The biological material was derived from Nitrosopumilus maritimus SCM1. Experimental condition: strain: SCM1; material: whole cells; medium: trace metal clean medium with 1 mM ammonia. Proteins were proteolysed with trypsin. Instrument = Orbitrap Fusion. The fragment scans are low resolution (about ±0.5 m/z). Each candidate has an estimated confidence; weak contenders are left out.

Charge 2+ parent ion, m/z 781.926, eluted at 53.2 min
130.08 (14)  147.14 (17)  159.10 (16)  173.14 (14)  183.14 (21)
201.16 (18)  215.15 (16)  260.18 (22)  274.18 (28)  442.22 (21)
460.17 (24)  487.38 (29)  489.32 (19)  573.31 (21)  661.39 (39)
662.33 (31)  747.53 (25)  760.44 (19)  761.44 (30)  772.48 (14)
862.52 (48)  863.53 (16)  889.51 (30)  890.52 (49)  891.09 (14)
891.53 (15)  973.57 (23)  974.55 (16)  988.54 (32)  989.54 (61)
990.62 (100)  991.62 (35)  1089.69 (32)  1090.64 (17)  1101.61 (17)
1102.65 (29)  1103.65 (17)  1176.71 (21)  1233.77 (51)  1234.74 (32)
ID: LSEGSVQDFLNLLK
How sure: 99%
Molecular formula: C70H115N17O23
Monoisotopic mass: 1561.8352 Da
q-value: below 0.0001
From protein: NACHT domain-containing protein (Nmar_1472, A9A4R4)
Position in protein: 70-83
Precursor neutral mass: 1561.837 Da
Peak identities: 130.08 y1-NH3, 147.14 y1, 173.14 a2, 183.14 b2-H2O, 201.16 b2, 260.18 y2, 487.38 y4, 573.31 b6, 747.53 y6, 862.52 y7, 863.53 y7 isotope, 973.57 y8-NH3, 974.55 y8-NH3 isotope, 990.62 y8, 991.62 y8 isotope, 1089.69 y9, 1090.64 y9 isotope, 1176.71 y10, 1233.77 y11, 1234.74 y11 isotope